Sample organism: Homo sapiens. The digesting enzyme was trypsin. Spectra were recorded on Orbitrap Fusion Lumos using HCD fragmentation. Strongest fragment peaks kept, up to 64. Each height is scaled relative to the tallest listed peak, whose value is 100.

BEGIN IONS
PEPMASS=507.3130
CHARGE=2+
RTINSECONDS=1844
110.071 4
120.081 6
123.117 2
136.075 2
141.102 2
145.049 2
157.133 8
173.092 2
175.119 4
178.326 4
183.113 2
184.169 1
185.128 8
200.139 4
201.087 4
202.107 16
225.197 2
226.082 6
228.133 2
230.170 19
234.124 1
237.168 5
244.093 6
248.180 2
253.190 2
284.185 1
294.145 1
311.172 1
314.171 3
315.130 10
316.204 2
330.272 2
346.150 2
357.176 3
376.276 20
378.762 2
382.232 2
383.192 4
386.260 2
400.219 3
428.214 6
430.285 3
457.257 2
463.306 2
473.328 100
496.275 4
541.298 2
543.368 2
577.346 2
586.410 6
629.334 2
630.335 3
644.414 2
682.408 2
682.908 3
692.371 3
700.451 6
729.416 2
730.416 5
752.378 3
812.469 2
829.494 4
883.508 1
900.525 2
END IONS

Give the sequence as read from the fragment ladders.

Converting the precursor at m/z 507.3130 (2+) to neutral mass gives 1012.611 Da.

y ions in order from the C-terminus, measured from water plus a proton (19.018):
y1 376.276: +357.258 = K(+229.16)
y2 473.328: +97.052 = P
y3 586.410: +113.082 = L/I
y4 700.451: +114.041 = N
y5 829.494: +129.043 = E
y6 900.525: +71.031 = A
Subtract the last y ion from the whole peptide (MH+): 113.09 = L/I

For the b series, read from the N-terminus and start from a proton (1.007):
b2 185.128: +184.121 = a mass that would fit A + L/I
b3 314.171: +129.043 = E
b4 428.214: +114.043 = N
b5 541.298: +113.084 = L/I
How far from the last b ion to MH+ minus water? 454.31 = a mass that would fit K(+229.16) + P

The matched sequence, IAENLPK[TMT6plex], has a theoretical mass of 1012.612 Da. The masses do not tell L from I, so that choice is not read from the ladders.

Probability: 99%
Annotation: 473.328 = y2 | 376.276 = y1 | 230.170 = whole tag | 315.130 = AEN internal | 157.133 = a2 | 185.128 = b2 | 428.214 = b4 | 700.451 = y4 | 586.410 = y3 | 244.093 = EN internal | 226.082 = EN-H2O internal | 201.087 = AE internal | 200.139 = NL-CO internal | 829.494 = y5 | 314.171 = b3 | 400.219 = a4 | 357.176 = ENL internal | 228.133 = NL internal | 900.525 = y6 | 812.469 = y5-NH3 | 173.092 = AE-CO internal | 541.298 = b5 | 883.508 = y6-NH3